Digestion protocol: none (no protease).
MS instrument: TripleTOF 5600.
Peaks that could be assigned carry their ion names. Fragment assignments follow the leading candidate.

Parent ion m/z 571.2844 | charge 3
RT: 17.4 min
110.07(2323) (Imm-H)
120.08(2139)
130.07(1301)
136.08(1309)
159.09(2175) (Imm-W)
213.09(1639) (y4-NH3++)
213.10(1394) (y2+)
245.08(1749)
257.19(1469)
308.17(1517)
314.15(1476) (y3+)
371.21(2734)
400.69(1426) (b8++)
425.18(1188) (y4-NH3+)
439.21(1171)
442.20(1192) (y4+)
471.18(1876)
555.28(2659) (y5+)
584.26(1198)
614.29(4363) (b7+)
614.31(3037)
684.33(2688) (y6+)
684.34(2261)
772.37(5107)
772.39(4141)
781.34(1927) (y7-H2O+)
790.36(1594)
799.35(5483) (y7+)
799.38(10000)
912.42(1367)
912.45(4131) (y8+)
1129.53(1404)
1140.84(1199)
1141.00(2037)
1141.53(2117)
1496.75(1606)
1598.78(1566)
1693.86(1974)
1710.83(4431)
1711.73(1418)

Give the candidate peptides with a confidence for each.
ARGQGSGWLDELQTHG
Probability correct: 99%
Probable co-eluting peptide: VAHMWFDNQIHEAD (3+), giving b3+ 308.17, b4+ 439.21, y4+ 471.18, y5+ 584.26